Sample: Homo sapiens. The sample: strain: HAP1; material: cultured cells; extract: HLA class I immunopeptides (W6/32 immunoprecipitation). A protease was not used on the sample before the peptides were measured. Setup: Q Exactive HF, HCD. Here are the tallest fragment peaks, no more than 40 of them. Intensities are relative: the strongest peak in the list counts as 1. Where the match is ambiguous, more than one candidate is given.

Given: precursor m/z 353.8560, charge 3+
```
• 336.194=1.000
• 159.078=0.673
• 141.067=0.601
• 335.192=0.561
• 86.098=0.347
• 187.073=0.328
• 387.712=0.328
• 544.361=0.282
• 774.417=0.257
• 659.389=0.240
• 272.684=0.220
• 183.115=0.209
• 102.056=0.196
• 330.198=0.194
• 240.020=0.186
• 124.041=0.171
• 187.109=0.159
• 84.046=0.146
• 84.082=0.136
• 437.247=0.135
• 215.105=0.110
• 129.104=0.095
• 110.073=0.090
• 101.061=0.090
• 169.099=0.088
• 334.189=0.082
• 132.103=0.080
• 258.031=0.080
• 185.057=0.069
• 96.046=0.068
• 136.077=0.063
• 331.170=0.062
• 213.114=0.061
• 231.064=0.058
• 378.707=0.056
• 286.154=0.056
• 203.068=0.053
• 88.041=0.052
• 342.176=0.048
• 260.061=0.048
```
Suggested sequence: GEVDDGARKL (99%)
Modifications: none
Explained intensity: 52%
Cleavages seen: 5 of 9
Protein: Methionine aminopeptidase 1 (METAP1, P53582)
Protein's organism: Homo sapiens
Fragment annotation: 132.103 (y(1)) | 544.361 (y(5)) | 272.684 (y(5)(2+)) | 659.389 (y(6)) | 330.198 (y(6)(2+)) | 774.417 (y(7)) | 387.712 (y(7)(2+)) | 437.247 (y(8)(2+)) | 187.073 (b(2)) | 378.707 (y(7)-18(2+)) | 159.078 (a(2)) | 187.109 (int VD-28) | 203.068 (int DD-28) | 215.105 (int VD) | 231.064 (int DD) | 84.046 (immonium E-18) | 84.082 (immonium K-17) | 86.098 (immonium L/I) | 88.041 (immonium D) | 102.056 (immonium E)